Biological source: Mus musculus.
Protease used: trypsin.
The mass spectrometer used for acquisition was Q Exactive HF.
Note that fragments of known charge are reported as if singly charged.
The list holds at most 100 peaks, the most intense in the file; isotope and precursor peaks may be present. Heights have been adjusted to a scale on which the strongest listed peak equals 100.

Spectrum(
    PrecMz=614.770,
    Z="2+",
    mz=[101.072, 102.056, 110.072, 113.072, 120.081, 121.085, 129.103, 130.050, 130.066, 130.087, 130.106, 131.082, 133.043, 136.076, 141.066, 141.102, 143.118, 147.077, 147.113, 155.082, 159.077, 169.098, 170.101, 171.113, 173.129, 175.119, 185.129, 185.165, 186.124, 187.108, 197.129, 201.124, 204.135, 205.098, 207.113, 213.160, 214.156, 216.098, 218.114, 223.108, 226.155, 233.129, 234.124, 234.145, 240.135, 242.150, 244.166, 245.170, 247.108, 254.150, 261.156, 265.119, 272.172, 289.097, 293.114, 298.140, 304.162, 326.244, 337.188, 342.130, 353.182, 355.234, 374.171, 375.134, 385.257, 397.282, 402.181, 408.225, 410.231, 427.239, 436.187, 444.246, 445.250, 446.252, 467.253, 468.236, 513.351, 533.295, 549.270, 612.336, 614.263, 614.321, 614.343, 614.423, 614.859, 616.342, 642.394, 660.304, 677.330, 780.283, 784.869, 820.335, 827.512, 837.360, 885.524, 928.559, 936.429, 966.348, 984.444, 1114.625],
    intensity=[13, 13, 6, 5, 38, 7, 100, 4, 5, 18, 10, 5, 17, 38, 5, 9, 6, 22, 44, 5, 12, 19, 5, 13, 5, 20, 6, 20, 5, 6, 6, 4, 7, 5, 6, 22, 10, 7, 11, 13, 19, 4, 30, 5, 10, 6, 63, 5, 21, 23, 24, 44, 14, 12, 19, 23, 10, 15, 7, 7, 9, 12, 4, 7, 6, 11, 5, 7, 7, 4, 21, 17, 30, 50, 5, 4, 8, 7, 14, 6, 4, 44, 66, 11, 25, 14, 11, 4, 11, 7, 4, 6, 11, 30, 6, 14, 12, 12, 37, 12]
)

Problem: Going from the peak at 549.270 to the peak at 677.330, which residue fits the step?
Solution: A residue mass of 128.059, that of glutamine (Q), matches the observed gap of 128.060.

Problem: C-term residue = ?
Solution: Lysine, i.e. K.

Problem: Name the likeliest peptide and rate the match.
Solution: EYVC(cam)QLC(cam)EK (0.99)

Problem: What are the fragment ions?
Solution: [(129.103, "y1-18"), (265.119, "a2"), (147.113, "y1"), (136.076, "Y immonium"), (837.360, "y6"), (436.187, "y3"), (293.114, "b2"), (130.087, "y1-17"), (133.043, "C(cam) immonium"), (549.270, "y4"), (102.056, "a1"), (101.072, "Q immonium"), (936.429, "y7"), (677.330, "y5"), (820.335, "y6-17"), (402.181, "internal-C(cam)QL"), (660.304, "y5-17"), (374.171, "b3-18")]

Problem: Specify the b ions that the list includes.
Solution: b2.

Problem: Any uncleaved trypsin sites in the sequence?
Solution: It has none.